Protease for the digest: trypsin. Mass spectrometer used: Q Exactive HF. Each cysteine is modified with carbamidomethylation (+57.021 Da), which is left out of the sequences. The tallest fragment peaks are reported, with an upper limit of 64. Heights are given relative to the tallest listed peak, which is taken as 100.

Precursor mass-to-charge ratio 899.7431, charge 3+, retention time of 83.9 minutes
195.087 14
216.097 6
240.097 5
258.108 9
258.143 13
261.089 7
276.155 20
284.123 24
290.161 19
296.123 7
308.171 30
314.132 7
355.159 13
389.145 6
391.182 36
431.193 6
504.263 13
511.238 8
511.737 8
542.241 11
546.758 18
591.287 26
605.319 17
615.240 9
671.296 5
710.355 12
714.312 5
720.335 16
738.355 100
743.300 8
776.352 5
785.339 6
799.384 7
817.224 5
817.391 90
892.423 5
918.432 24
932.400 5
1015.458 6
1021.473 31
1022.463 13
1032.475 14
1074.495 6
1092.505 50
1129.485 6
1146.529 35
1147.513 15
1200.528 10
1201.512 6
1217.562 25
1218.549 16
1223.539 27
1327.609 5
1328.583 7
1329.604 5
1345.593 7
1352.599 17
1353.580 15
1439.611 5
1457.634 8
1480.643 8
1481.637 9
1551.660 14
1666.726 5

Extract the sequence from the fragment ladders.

The 3+ precursor at m/z 899.7431 corresponds to a neutral mass of 2696.207 Da.

y ladder, read from the C-terminal end, beginning with water plus a proton (19.018):
y2 276.155: +257.137 = possibly E + K, or R + T (order not shown)
y3 391.182: +115.027 = D
y4 504.263: +113.081 = L/I
y5 605.319: +101.056 = T
y6 720.335: +115.016 = D
y7 817.391: +97.056 = P
y8 918.432: +101.041 = T
y9 1032.475: +114.043 = N
y10 1146.529: +114.054 = N
y11 1217.562: +71.033 = A
Spacing between the final y ion and MH+: 1479.65 = a gap (residues unknown)

Series: b; read from: N-terminus; start: a proton (1.007):
b2 195.087: +194.080 = possibly G + H (order not shown)
b3 308.171: +113.084 = L/I
b? 591.287: +283.116 = possibly P + W (order not shown)
b? 738.355: +147.068 = F
b? 892.423: +154.068 = possibly G + P (order not shown)
b? 1021.473: +129.050 = E
b? 1092.505: +71.032 = A
b? 1223.539: +131.034 = M
b? 1352.599: +129.060 = E
b? 1480.643: +128.044 = Q

These singly charged ions give only part of the sequence: <gap 194.080>L<gap 283.116>F<gap 154.068>EAMEQANNTPDTLD<gap 257.137>. L stands for leucine or isoleucine, which have the same mass.

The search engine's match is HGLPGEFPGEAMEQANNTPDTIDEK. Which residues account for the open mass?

Gap 194.080 -> HG (194.080)
Gap 283.116 -> PGE (283.117)
Gap 154.068 -> PG (154.074)
Gap 257.137 -> EK (257.138)
Calculated mass 2696.202 Da; observed 2696.207 Da.

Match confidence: confident
Assigned peaks:
  195.09 b2
  216.10 NT internal
  240.10 EQ-H2O internal
  258.11 EQ internal
  258.14 y2-H2O
  261.09 ME internal
  276.16 y2
  284.12 PGE internal
  290.16 b3-H2O
  296.12 TPD-H2O internal
  308.17 b3
  314.13 TPD internal
  355.16 PGEA internal
  389.15 MEQ internal
  391.18 y3
  431.19 PGEF internal
  504.26 y4
  511.24 b10++
  511.74 b10++ isotope
  542.24 PDTID internal
  546.76 b11++
  591.29 b6
  605.32 y5
  615.24 PGEAME internal
  710.36 a7
  720.34 y6
  738.36 b7
  776.35 b15++
  799.38 y7-H2O
  817.39 y7
  892.42 b9
  918.43 y8
  932.40 b18-NH3++
  1015.46 y9-NH3
  1021.47 b10
  1032.48 y9
  1074.50 b11-H2O
  1092.51 b11
  1129.49 y10-NH3
  1146.53 y10
  1200.53 y11-NH3
  1217.56 y11
  1223.54 b12
  1327.61 y12-H2O
  1328.58 y12-NH3
  1352.60 b13
  1457.63 y13-NH3
  1480.64 b14
  1481.64 b14 isotope
  1551.66 b15